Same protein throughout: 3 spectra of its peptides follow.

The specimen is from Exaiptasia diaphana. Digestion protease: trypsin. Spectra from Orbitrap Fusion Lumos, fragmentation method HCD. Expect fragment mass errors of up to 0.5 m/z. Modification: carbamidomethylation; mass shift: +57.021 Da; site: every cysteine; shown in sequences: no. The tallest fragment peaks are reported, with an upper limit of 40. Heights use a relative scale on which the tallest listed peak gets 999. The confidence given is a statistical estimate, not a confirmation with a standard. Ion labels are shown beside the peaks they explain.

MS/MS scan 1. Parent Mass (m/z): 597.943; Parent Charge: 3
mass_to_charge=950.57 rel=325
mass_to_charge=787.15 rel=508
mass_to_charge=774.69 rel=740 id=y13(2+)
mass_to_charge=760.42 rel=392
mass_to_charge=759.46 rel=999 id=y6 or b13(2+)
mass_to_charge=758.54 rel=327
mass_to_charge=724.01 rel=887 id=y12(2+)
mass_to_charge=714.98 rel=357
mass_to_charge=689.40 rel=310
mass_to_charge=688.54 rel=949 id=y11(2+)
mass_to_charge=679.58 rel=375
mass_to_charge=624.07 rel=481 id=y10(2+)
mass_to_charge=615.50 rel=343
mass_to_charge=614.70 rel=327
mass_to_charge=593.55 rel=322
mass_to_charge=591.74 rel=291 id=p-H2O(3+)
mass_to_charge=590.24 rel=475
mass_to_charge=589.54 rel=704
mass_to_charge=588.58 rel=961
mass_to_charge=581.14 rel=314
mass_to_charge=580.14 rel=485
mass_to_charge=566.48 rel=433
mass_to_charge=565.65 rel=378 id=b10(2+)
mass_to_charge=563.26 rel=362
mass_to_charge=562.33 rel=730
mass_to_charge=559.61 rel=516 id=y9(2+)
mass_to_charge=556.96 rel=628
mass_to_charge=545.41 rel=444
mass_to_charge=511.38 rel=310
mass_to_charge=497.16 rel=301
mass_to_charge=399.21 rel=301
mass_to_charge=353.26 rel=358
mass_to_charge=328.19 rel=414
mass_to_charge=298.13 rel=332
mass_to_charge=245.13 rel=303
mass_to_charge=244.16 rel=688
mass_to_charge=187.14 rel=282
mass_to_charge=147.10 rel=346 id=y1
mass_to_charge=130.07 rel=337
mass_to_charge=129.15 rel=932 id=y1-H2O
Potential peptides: {"EDTAEETKEPEEEKK": "near certain"}

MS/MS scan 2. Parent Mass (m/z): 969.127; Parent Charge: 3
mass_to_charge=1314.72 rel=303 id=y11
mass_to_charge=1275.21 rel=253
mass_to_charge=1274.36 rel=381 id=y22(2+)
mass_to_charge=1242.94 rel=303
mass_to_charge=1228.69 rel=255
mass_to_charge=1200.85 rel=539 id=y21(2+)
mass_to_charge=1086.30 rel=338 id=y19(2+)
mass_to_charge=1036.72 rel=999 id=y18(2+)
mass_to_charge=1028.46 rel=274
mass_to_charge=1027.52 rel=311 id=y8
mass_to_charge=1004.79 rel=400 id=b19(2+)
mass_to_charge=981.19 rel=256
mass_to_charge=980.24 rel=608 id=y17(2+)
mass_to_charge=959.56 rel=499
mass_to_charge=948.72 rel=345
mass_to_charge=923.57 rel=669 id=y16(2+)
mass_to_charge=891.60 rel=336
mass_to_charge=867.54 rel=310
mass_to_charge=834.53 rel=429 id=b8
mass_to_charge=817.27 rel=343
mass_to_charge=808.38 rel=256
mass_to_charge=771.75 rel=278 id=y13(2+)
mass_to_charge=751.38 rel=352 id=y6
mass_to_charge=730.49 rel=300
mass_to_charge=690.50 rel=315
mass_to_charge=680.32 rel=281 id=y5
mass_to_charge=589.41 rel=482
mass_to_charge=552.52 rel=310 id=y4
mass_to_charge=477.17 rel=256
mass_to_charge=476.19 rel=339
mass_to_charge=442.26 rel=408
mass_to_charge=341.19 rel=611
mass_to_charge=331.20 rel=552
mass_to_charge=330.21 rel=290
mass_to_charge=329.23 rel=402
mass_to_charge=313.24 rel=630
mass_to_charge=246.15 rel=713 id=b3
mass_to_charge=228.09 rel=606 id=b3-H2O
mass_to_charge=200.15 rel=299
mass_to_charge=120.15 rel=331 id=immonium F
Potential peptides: {"SGTIFDNVLITDSVESAEEM(ox)AKEFEK": "near certain"}

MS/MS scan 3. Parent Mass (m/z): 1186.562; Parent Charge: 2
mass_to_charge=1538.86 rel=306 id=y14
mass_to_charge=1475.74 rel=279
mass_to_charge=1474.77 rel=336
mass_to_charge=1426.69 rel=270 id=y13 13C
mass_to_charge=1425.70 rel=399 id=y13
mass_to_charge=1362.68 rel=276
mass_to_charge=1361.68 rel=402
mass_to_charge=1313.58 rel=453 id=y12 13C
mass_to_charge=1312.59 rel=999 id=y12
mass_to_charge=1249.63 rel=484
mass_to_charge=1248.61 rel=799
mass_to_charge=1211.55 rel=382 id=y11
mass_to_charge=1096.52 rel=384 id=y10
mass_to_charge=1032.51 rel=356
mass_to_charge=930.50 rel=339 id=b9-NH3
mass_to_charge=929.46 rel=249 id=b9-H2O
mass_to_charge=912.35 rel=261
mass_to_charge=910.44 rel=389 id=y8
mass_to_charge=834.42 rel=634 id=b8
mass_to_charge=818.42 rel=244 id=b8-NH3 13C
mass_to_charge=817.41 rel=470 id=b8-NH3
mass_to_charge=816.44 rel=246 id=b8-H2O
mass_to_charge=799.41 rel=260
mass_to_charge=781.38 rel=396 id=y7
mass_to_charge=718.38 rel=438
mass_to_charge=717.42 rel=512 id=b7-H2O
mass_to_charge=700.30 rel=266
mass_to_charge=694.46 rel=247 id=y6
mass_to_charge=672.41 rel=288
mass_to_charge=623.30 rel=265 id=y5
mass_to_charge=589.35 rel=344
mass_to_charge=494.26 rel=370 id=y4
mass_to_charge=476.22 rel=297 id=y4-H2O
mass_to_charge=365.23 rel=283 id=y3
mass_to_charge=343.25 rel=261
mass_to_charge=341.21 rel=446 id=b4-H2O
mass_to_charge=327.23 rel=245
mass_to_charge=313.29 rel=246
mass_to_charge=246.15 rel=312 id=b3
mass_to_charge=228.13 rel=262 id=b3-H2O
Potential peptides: {"SGTIFDNVLITDSVESAEEM(ox)AK": "near certain"}

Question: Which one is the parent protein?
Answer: Calreticulin (A0A913X949).

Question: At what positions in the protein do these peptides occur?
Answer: SGTIFDNVLITDSVESAEEMAK (322-343), SGTIFDNVLITDSVESAEEMAKEFEK (322-347), EDTAEETKEPEEEKK (418-432).

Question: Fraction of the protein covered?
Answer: Coverage by residue: 41 of 445 (9%).